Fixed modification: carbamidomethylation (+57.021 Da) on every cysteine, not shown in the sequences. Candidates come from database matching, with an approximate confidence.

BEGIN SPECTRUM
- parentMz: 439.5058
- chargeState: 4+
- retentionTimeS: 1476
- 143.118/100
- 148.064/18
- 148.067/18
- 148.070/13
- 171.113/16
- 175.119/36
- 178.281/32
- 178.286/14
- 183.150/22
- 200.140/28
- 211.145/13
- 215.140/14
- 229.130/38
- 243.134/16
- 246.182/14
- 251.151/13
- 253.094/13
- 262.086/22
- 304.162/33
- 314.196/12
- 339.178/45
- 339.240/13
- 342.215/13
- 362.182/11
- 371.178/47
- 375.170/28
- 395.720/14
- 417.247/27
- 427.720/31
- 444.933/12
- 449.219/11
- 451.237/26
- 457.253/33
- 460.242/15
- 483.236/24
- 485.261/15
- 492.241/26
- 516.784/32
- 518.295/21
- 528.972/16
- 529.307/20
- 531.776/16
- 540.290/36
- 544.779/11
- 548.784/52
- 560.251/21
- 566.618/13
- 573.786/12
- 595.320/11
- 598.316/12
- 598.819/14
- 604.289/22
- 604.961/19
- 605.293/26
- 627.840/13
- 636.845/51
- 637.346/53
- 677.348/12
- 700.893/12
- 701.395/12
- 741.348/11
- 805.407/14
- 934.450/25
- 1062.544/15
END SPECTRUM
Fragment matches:
143.118,a2
637.346,y11²⁺ 13C
636.845,y11²⁺
175.119,y1
304.162,y2
417.247,y3
934.450,y8
518.295,y4
529.307,y14³⁺ 13C
171.113,b2
531.776,y9²⁺
528.972,y14³⁺
1062.544,y9
805.407,y7
339.240,KPL internal
627.840,y11-H2O²⁺
701.395,y12²⁺ 13C
700.893,y12²⁺
Best match: GILAKPLKEGTETIER (prob. 99%)
PTMs: none; Elemental formula: C77H135N21O25; Calculated monoisotopic mass: 1753.9938 Da; Mass error: +0.2 ppm; Matched intensity: 34%; Bond coverage: 10 of 15; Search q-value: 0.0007

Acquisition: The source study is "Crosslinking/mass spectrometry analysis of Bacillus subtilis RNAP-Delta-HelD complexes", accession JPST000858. The sample: organism: Bacillus subtilis; material: purified RNA polymerase complex; genotype: RNAP from helD and rpoE (delta) deletion strain; treatment: delta and HelD added; extract: SEC-enriched crosslinked peptides; fraction: SEC fraction 8. The sample was digested using trypsin. The spectra were recorded on Orbitrap Fusion Lumos.